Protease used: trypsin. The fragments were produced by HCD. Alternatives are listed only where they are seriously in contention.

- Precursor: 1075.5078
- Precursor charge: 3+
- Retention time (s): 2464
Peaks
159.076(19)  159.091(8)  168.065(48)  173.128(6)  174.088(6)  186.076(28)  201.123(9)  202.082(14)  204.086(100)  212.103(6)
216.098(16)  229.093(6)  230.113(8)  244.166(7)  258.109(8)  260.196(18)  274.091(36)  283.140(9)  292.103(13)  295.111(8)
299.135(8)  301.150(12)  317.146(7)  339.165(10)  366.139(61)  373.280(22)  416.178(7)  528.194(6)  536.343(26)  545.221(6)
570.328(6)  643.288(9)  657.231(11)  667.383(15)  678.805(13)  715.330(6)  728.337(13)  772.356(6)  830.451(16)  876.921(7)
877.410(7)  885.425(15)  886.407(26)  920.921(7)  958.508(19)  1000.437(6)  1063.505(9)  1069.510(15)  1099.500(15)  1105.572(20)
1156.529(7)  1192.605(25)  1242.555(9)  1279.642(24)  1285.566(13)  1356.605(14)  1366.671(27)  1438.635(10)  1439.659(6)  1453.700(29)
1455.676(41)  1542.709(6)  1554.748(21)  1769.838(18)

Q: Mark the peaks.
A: 1455.68 is b13, 1453.70 is y12, 1366.67 is y11, 536.34 is y4, 1192.61 is y9, 1279.64 is y10, 373.28 is y3, 1554.75 is y13, 1105.57 is y8, 958.51 is y7, 260.20 is y2, 1769.84 is y15, 830.45 is y6, 216.10 is int. SQ, 1099.50 is b10, 1069.51 is prec-H2O(3+), 667.38 is y5, 885.43 is y15(2+), 202.08 is b2, 1356.61 is b12, 1285.57 is b11, 301.15 is b3, 1438.64 is b13-NH3, 283.14 is b3-H2O, 1063.51 is y18(2+), 299.14 is int. SQT-H2O, 230.11 is int. QT, 258.11 is int. E(cam)A, 295.11 is int. YM, 416.18 is b4, 876.92 is y15-NH3(2+), 317.15 is int. SQT, 1000.44 is b9, 174.09 is a2, 545.22 is b5, 229.09 is int. NN, 1542.71 is b14, 212.10 is int. QT-H2O, 772.36 is b7, 528.19 is b5-NH3

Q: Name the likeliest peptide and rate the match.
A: NSVDELNNNVE(cam)AVSQTSSSSFQYMYLLK
Conf.: 90%

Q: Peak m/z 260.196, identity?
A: m/z 260.196 = y2; the last 2 residues (LK), charge 1+.

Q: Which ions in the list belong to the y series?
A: y2, y3, y4, y5, y6, y7, y8, y9, y10, y11, y12, y13, y15 and y18.

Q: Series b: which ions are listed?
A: b2, b3, b4, b5, b7, b9, b10, b11, b12, b13 and b14.

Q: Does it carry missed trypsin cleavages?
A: Count: 0.